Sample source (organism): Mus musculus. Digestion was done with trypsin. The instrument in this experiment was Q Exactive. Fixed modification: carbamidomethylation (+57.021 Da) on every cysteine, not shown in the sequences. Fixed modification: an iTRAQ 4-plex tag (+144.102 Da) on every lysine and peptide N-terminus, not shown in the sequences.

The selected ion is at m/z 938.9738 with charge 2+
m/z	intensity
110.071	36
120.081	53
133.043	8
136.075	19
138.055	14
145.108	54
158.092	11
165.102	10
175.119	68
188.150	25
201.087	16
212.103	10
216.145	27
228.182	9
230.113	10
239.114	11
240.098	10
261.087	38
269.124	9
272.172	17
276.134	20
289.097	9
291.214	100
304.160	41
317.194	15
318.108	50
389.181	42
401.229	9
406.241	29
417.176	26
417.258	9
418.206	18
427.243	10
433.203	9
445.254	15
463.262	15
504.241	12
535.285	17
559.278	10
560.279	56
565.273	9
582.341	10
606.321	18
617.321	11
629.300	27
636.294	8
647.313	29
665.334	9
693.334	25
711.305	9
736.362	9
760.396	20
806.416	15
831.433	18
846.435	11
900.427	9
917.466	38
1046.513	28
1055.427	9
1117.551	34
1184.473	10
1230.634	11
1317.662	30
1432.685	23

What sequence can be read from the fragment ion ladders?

Neutral mass 1875.933 Da (precursor m/z 938.9738, 2+).

Reading from the C-terminal end, the y series starts at water plus a proton (19.018):
y1 175.119: +156.101 = R
y2 304.160: +129.041 = E
y3 433.203: +129.043 = E
y4 504.241: +71.038 = A
y5 617.321: +113.080 = L/I
y7 846.435: +229.114 = a mass that would fit Q + T
y8 917.466: +71.031 = A
y9 1046.513: +129.047 = E
y10 1117.551: +71.038 = A
y11 1230.634: +113.083 = L/I
y12 1317.662: +87.028 = S
y13 1432.685: +115.023 = D
Gap from the last y ion to MH+: 444.26 = a gap of unknown composition

b series | from N-terminus | start H+ (1.007):
b1 216.145: +215.138 = A with the terminal +144.10
b2 317.194: +101.049 = T
b3 445.254: +128.060 = Q
b4 560.279: +115.025 = D
b5 647.313: +87.034 = S
b6 760.396: +113.083 = L/I
b7 831.433: +71.037 = A

What the steps support is ATQDSLAEA<gap 229.114>LAEER; they leave the rest open. I and L are not distinguished.

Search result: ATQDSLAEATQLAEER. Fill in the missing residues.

229.114 Da is TQ, whose residues add up to 229.106.
Its calculated mass is 1875.930 Da, and the precursor gives 1875.933.

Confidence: 99%
Peaks accounted for: 145.108 [tag ion], 158.092 [y_1-NH3], 175.119 [y_1], 188.150 [a_1], 201.087 [internal AE], 212.103 [internal TQ-H2O], 216.145 [b_1], 230.113 [internal TQ], 304.160 [y_2], 317.194 [b_2], 417.258 [a_3], 427.243 [b_3-H2O], 433.203 [y_3], 445.254 [b_3], 504.241 [y_4], 559.278 [y_10²⁺], 560.279 [b_4], 617.321 [y_5], 629.300 [b_5-H2O], 647.313 [b_5], 760.396 [b_6], 831.433 [b_7], 846.435 [y_7], 917.466 [y_8], 1046.513 [y_9], 1117.551 [y_10], 1230.634 [y_11], 1317.662 [y_12], 1432.685 [y_13]